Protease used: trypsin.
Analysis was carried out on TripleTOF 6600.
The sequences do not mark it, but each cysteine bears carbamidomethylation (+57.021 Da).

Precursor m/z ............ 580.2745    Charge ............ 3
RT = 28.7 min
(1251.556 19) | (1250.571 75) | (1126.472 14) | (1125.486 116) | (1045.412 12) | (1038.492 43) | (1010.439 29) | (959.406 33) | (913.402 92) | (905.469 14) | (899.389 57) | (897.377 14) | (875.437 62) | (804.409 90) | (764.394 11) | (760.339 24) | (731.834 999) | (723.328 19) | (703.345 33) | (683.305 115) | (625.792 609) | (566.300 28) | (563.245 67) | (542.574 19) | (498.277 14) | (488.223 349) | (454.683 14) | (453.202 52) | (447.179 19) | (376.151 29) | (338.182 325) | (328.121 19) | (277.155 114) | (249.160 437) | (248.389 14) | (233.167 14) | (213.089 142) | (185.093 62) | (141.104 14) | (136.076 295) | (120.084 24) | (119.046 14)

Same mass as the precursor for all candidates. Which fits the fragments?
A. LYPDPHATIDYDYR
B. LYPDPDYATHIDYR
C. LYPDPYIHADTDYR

B fits best. Matched ions (b and y): 7 for A, 12 for B and 7 for C.

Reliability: secure
Explained peaks: 338.182 y2; 453.202 y3; 566.300 y4; 703.345 y5; 804.409 y6; 875.437 y7; 1038.492 y8; 1250.571 y10; 625.792 y10^2; 683.305 y11^2; 731.834 y12^2; 488.223 y12^3; 277.155 b2; 723.328 y12-17^2; 249.160 a2; 376.151 int YPD; 136.076 immonium Y